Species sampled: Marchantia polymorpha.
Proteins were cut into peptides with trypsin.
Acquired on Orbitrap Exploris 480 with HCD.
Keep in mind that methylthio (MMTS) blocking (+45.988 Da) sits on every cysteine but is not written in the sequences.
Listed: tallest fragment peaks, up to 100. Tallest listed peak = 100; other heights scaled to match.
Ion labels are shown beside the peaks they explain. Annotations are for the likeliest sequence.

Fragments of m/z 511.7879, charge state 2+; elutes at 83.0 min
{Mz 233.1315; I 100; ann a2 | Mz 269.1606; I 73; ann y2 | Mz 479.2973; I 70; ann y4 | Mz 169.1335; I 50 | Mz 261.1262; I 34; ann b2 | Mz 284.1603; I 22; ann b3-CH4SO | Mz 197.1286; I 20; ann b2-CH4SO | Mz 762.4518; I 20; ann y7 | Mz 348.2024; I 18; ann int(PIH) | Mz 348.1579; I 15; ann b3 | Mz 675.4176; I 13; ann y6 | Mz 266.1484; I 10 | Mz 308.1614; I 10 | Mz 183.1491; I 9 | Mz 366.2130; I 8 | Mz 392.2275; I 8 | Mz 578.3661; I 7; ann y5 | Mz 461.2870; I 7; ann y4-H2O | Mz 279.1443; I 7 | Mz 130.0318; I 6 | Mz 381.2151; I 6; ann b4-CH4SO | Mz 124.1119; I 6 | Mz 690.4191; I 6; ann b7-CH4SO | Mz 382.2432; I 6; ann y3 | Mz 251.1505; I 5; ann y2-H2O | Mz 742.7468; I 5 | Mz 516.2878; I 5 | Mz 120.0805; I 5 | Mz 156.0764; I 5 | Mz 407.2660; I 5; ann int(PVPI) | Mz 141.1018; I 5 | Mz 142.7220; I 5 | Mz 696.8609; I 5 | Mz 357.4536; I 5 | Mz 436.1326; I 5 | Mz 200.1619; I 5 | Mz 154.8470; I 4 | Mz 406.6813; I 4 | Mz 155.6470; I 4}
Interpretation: M[+15.9949]ISPVPIHL, very strong
Calculated mass: 1021.5630 Da | Error: -1.8 ppm | Backbone bonds with an ion: 6 of 8 | Stretches of unproven order: M1-I2, H8-L9